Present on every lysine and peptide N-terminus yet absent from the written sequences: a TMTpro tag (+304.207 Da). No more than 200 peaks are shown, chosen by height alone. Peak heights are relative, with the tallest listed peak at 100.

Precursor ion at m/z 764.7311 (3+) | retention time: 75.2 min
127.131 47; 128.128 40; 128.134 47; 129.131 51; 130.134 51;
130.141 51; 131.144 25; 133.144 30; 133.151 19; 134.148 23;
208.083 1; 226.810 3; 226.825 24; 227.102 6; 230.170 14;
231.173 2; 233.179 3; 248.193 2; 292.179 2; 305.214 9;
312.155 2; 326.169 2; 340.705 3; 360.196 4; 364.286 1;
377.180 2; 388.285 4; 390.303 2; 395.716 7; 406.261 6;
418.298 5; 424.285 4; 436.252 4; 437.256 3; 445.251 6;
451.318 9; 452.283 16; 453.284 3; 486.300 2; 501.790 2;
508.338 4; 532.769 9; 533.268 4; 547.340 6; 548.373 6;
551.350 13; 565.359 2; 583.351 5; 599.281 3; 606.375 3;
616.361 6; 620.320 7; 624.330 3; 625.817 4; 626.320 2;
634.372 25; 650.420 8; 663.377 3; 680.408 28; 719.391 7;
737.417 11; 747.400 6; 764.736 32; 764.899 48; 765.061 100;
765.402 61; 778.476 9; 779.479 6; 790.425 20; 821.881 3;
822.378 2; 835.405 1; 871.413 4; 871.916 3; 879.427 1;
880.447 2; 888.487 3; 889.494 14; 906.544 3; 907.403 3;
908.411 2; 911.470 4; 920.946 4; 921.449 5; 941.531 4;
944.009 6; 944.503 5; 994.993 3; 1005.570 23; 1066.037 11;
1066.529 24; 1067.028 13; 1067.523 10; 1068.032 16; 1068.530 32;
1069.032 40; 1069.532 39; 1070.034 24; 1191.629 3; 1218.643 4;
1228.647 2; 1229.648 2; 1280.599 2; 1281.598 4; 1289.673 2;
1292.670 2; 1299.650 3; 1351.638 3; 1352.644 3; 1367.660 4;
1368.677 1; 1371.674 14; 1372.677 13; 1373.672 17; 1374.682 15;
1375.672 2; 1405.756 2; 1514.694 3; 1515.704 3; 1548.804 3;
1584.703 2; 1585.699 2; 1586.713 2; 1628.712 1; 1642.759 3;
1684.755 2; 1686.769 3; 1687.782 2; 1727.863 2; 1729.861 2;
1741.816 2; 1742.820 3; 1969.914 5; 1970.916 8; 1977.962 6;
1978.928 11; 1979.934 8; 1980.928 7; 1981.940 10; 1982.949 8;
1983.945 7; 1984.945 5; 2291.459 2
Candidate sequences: no confident match

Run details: Cleavage enzyme: trypsin. Measurements were performed with Orbitrap Fusion Lumos as the instrument.